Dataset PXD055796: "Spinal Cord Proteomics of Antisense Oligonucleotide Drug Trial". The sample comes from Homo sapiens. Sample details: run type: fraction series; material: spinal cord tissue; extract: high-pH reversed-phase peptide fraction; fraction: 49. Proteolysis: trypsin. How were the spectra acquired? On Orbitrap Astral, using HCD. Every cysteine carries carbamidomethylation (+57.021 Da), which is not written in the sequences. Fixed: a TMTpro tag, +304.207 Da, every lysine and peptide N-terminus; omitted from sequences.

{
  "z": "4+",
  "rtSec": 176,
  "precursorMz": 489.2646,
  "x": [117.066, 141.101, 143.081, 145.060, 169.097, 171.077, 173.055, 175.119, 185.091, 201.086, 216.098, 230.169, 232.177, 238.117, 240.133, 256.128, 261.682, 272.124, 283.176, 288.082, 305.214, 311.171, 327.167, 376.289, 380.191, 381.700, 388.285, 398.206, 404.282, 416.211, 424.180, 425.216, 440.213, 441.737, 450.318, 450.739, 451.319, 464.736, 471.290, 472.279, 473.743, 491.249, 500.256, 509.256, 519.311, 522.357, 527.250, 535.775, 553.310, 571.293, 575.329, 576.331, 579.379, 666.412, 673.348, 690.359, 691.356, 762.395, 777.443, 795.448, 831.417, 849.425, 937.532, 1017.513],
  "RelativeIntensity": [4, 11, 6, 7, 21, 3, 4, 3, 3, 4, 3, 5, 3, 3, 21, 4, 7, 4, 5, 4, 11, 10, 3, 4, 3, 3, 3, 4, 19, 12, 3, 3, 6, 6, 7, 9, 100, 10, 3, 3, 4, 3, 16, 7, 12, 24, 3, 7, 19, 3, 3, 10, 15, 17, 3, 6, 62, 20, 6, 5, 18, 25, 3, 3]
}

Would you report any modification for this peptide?
Yes, record deamidation on N2.

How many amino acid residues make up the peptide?
It has 15 residues.

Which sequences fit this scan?
VN[Deamidated]GDASPAAAESGAK, probability 99%

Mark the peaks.
mz,ion
451.319,y1
691.356,b4
849.425,b6
522.357,y2
169.097,internal-PA
240.133,internal-PAA
762.395,b5
404.282,b1
553.310,y9++
831.417,b6-H2O
666.412,y4
579.379,y3
519.311,b2
305.214,intact tag
141.101,internal-PA-CO
576.331,b3
311.171,internal-PAAA
261.682,y2++
145.060,internal-SG
143.081,internal-AA
777.443,y5-H2O
440.213,internal-PAAAE
795.448,y5
376.289,a1
288.082,internal-N[Deamidated]GD
117.066,internal-SG-CO
272.124,internal-AAE
173.055,internal-N[Deamidated]G
201.086,internal-AE
256.128,internal-ASP
937.532,y7
327.167,internal-ASPA
238.117,internal-ASP-H2O
673.348,b4-H2O
185.091,internal-SP
216.098,internal-SGA
1017.513,b8

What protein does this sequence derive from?
Myristoylated alanine-rich C-kinase substrate (MARCKS, P29966), residues 41 to 55.

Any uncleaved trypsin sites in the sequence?
No site was missed.

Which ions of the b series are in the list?
b1, b2, b3, b4, b5, b6 and b8.